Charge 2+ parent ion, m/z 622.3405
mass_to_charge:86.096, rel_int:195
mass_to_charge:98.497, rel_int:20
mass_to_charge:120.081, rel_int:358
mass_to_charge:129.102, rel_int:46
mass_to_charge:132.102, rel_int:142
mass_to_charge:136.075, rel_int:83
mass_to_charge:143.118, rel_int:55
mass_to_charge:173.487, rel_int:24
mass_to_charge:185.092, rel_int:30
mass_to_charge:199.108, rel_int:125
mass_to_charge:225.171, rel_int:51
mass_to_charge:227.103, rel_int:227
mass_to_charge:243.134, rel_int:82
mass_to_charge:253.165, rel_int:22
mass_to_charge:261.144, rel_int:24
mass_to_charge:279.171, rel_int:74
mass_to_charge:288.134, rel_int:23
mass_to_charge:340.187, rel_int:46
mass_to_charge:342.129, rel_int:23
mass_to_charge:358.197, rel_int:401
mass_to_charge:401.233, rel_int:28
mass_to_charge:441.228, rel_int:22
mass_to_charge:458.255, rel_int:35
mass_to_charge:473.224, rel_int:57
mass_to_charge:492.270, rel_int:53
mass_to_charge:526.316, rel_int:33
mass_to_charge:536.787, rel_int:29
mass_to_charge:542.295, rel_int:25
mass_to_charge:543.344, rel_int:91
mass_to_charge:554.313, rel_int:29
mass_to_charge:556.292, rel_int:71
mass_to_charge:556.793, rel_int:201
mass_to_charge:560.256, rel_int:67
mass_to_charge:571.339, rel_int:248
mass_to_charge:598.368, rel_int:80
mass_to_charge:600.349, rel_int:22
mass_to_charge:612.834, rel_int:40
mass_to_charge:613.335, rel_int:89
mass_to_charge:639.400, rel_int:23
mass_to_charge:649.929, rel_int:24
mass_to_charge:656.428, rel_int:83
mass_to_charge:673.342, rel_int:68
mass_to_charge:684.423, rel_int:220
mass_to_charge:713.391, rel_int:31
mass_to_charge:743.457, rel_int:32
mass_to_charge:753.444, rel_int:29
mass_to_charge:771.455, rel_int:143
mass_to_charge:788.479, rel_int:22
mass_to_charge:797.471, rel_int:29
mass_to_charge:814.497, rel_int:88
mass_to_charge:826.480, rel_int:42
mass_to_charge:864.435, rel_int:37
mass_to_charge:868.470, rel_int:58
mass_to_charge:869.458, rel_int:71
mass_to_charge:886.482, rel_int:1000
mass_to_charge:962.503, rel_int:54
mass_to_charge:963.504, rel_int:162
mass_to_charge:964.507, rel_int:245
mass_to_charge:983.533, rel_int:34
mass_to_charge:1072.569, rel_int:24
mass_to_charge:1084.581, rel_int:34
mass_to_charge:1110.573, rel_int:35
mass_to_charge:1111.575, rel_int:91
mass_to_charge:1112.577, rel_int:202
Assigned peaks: 132.102 y1 +L, 261.144 y2 +E, 358.197 y3 +P, 473.224 y4 +D, 560.256 y5 +S, 673.342 y6 +L, 401.233 b3 +RLM, 458.255 b4 +G, 571.339 b5 +L, 684.423 b6 +L, 771.455 b7 +S, 886.482 b8 +D, 983.533 b9 +P, 492.270 b9^2+, 1112.577 b10 +E, 556.793 b10^2+, 243.134 y2-H2O, 340.187 y3-H2O, 253.165 b2-NH3, 441.228 b4-NH3, 554.313 b5-NH3, 753.444 b7-H2O, 868.470 b8-H2O, 869.458 b8-NH3, 543.344 a5, 656.428 a6, 743.457 a7, 1084.581 a10, 613.335 precursor-H2O^2+, 199.108 internal PE-CO, 227.103 internal PE, 342.129 internal DPE, 86.096 imm. L/I
Ranked matches:
1. RLMGLLSDPEL, confident, 99%
Mods: none
Monoisotopic mass: 1242.6642 Da
Error: +1.8 ppm
Matched intensity: 68%
Bond coverage: 8 of 10
Protein: MMS19 nucleotide excision repair protein homolog (MMS19, Q96T76)
Neutral mass: 1242.666 Da

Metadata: The sample comes from Homo sapiens. Recorded for this sample: run type: fraction series; strain: SK-N-MC expressing HLA-A*02:01; material: cells; health: Ewing sarcoma; treatment: interferon gamma; dose: 100 IU/mL; time: 24 h; extract: HLA class I peptides (bb7.2 immunoprecipitation); fraction: 2. The analysis was done without digesting the sample with a protease. Precursors were fragmented using HCD; instrument: Orbitrap Fusion.